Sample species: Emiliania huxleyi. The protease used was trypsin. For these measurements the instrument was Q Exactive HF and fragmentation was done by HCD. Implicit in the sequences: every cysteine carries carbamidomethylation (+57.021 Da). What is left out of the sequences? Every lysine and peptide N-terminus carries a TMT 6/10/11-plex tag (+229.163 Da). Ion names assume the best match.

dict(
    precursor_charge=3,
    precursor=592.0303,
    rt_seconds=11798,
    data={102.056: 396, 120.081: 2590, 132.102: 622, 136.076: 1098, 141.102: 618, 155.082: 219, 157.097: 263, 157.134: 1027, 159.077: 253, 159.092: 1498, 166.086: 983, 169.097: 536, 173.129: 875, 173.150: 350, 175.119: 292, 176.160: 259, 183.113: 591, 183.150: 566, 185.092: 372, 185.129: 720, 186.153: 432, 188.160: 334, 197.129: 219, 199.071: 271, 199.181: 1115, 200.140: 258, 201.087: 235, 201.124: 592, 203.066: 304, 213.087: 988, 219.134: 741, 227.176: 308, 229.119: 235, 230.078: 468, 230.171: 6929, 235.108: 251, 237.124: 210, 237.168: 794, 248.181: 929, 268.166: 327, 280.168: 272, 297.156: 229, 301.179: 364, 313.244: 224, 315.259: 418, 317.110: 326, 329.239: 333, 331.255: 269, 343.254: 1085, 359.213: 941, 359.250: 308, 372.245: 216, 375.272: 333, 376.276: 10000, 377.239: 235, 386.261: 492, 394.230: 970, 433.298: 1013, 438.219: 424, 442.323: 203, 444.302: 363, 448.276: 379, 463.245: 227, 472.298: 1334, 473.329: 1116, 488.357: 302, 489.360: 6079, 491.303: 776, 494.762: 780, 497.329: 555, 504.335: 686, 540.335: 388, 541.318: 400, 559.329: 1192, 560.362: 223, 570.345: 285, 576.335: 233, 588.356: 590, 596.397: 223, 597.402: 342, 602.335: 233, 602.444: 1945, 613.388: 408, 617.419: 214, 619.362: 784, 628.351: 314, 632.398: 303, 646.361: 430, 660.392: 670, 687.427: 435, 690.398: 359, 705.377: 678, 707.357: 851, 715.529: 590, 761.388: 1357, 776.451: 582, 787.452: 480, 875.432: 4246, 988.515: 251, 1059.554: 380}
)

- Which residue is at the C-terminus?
  K (lysine).

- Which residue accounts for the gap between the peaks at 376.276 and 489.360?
  Subtraction gives 113.084, which matches the residue mass of leucine or isoleucine (L/I) (113.084).

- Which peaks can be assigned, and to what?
  376.276 y1, 230.171 whole tag, 489.360 y2, 875.432 b6, 602.444 y3, 761.388 b5, 472.298 b2, 559.329 b3, 359.213 b1, 715.529 y4, 646.361 b4, 541.318 b3-H2O, 102.056 Imm-E, 1059.554 b8, 444.302 a2, 317.110 internal-SDN, 628.351 b4-H2O, 359.250 y1-NH3, 988.515 b7

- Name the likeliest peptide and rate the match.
  EISSDNIALILK, probability 99%

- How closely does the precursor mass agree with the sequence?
  theoretical_mz=592.0291; error=+2.1 ppm.

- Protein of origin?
  60S acidic ribosomal protein P1 (EMIHUDRAFT_358841, R1D1Z4), residues 25 to 36.

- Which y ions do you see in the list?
  y1, y2, y3 and y4.